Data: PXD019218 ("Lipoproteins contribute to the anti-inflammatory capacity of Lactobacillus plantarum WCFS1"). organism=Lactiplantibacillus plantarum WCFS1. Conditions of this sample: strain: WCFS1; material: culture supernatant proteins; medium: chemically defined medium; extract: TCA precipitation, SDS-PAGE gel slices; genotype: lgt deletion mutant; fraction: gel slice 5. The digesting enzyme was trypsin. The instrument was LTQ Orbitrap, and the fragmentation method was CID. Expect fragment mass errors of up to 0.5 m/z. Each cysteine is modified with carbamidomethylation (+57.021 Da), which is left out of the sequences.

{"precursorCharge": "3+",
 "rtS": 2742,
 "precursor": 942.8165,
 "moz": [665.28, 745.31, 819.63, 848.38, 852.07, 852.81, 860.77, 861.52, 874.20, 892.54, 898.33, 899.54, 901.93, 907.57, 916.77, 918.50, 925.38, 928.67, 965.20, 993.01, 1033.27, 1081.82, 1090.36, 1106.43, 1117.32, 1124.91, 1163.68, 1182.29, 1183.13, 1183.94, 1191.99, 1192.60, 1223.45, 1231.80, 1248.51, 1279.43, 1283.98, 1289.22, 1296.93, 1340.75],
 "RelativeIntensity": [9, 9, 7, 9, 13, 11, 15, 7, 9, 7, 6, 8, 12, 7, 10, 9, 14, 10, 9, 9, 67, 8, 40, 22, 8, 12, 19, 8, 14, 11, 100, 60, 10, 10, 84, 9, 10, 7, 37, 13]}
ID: TSAALGFNPDTSSLKTEITNLSNVMSK
Est. probability: 99%
Competing matches: none
Mods: none
Chemical formula: C120H200N32O44S
Precursor error: +5.7 ppm
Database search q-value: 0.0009
Protein match: ABC transporter, substrate binding protein,mannose-related oligosaccharides (lp_3642, F9ULJ0)
Protein positions: 418-444
Organism: Lactiplantibacillus plantarum
Measured neutral mass: 2825.428 Da
Fragment assignments:
  665.28 y6
  892.54 y8
  1106.43 y10
  1033.27 y19++
  1090.36 y20++
  1163.68 y21++
  1191.99 y22++
  1248.51 y23++
  1283.98 y24++
  1182.29 b23++
  1231.80 b24++
  1296.93 b25++
  1340.75 b26++
  745.31 b8-NH3
  852.07 b17-H2O++